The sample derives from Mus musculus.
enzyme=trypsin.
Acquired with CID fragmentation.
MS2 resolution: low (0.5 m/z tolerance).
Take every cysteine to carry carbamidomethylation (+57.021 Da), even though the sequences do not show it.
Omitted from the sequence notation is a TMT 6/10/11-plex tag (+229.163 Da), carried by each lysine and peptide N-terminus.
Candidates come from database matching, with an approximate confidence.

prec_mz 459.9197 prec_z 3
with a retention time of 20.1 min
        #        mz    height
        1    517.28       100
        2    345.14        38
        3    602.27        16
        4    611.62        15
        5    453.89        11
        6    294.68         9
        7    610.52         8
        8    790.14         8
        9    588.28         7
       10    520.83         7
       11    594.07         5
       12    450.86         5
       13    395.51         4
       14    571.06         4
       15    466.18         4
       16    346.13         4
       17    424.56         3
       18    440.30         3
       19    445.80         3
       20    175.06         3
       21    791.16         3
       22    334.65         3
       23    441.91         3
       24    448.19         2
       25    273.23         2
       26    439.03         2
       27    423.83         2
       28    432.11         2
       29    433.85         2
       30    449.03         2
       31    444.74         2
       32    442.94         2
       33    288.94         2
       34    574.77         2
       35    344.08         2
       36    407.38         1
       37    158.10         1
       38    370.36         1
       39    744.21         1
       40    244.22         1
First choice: DSRPVQAGYR, very strong, 99%
Chemical formula: C56[13C]4H97N18[15N]O18
Mass error: +0.7 ppm
Explained intensity: 67%
Cleavages seen: 6 of 9
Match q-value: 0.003
Neutral mass: 1376.737 Da
Stretches of unproven order: P4-Q6, A7-G8
Peak annotations:
175.06 y1
466.18 y4
517.28 y9++
345.14 b1
432.11 b2
588.28 b3
294.68 b3++
520.83 b8++
602.27 b9++
453.89 p-H2O+++